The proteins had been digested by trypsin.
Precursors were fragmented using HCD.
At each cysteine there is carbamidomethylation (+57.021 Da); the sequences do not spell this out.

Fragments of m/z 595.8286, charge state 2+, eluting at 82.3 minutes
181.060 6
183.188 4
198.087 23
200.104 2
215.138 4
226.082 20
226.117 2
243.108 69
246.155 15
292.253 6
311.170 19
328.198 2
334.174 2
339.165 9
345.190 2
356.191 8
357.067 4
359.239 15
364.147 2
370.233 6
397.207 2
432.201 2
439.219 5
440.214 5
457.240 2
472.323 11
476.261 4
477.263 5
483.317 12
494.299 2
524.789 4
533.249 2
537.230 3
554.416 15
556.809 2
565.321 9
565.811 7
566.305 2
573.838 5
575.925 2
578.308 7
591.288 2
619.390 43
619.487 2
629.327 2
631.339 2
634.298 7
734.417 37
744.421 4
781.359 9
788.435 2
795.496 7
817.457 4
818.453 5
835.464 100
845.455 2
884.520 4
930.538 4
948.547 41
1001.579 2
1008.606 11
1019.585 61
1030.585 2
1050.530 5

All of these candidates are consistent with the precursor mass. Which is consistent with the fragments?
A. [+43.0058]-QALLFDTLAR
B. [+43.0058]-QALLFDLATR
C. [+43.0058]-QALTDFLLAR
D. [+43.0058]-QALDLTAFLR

C
Matches (b and y ions) = 7 for A, 5 for B, 11 for C and 5 for D.

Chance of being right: 99%
Annotation:
internal LT: 215.138
b2-NH3: 226.082
b2: 243.108
y2: 246.155
a3: 328.198
b3-NH3: 339.165
b3: 356.191
y3: 359.239
internal TDF: 364.147
b4-NH3: 440.214
b4: 457.240
y4: 472.323
y5: 619.390
y6: 734.417
y7-H2O: 817.457
y7: 835.464
y8-H2O: 930.538
y8: 948.547
y9-H2O: 1001.579
y9: 1019.585